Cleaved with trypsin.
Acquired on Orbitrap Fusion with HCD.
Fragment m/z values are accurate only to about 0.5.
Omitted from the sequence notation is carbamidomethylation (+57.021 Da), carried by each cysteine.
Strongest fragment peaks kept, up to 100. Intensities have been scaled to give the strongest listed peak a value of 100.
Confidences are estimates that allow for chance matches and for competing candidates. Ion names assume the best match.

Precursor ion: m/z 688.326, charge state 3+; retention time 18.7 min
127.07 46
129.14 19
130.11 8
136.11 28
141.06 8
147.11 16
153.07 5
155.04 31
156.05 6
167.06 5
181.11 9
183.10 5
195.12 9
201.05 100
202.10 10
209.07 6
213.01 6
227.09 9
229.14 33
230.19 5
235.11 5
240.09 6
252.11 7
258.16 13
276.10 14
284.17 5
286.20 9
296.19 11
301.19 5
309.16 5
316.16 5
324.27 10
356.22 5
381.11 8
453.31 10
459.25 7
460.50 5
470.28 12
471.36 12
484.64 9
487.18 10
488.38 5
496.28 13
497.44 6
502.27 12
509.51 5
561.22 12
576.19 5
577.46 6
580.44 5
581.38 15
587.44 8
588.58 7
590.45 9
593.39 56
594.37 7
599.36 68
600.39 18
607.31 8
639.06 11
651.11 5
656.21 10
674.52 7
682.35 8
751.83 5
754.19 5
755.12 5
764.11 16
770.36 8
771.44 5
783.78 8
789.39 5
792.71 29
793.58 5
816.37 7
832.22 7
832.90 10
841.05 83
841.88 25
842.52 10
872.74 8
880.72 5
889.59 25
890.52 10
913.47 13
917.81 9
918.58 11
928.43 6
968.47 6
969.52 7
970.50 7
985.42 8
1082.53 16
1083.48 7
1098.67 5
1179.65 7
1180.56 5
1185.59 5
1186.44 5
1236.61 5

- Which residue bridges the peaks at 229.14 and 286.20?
  The gap comes to 57.06. The residue that fits is glycine (G), residue mass 57.02.

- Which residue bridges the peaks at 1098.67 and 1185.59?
  Peak-to-peak difference 86.92; matches serine (S), residue mass 87.03.

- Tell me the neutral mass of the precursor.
  (m/z − 1.00728) × 3 = 2061.956 Da.

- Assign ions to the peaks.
  m/z 147.11: y1 +K
m/z 276.10: y2 +E
m/z 502.27: y4 +PE
m/z 599.36: y5 +P
m/z 913.47: y8 +GQE
m/z 1098.67: y10 +GK
m/z 1185.59: y11 +S
m/z 593.39: y11++
m/z 764.11: y14++ +PED
m/z 792.71: y15++ +G
m/z 841.05: y16++ +P
m/z 561.22: y16+++
m/z 889.59: y17++ +P
m/z 917.81: y18++ +G
m/z 229.14: b2 +DL
m/z 286.20: b3 +G
m/z 129.14: y1-H2O
m/z 581.38: y5-H2O
m/z 201.05: a2
m/z 258.16: a3 or y2-H2O
m/z 682.35: precursor-H2O+++
m/z 600.39: y5 M+1

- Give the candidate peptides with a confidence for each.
  #1 DLGPPGPEDSGKGQEPPEEK (firm, 99%)